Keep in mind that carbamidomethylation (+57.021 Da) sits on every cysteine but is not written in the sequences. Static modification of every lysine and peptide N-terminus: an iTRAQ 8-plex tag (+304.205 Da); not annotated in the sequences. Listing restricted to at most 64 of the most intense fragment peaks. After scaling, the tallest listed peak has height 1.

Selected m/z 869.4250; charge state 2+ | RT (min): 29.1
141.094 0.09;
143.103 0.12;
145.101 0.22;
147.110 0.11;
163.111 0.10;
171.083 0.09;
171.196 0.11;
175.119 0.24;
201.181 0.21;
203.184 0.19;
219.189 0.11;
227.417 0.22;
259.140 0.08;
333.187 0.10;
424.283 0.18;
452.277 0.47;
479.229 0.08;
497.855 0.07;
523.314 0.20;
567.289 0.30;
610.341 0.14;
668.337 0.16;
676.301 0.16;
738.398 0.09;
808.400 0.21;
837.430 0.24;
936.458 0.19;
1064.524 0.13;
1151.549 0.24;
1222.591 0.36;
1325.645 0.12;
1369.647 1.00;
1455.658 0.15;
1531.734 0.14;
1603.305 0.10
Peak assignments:
- 175.119: y1 +R
- 333.187: y3 +GT
- 567.289: y5 +AY
- 668.337: y6 +T
- 452.277: b1 +F
- 523.314: b2 +A
- 610.341: b3 +S
- 738.398: b4 +Q
- 259.140: y2-NH3
- 479.229: y4-NH3
- 424.283: a1
- 837.430: prec-CH4SO^2
Best match: FASQQGM(ox)TAYGTR
P(correct): 0.99
Could also be: none
Molecular formula: C67[13C]7H116N21[15N]O24S | Calculated mass: 1736.8459 Da | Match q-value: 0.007 | Protein: Calponin (CNN1, A0A8C2R1S3) | Organism: Capra hircus | Neutral mass: 1736.835 Da | Stretches of unproven order: Q5-M7, A9-Y10, G11-T12

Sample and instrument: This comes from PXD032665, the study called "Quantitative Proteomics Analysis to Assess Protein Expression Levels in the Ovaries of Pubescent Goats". Taxon: Capra hircus. Sample details: strain: Anhui white goat; material: ovary; itraq mix: prepubertal and pubertal ovaries. Proteins were cut into peptides with trypsin. Acquired on Q Exactive HF.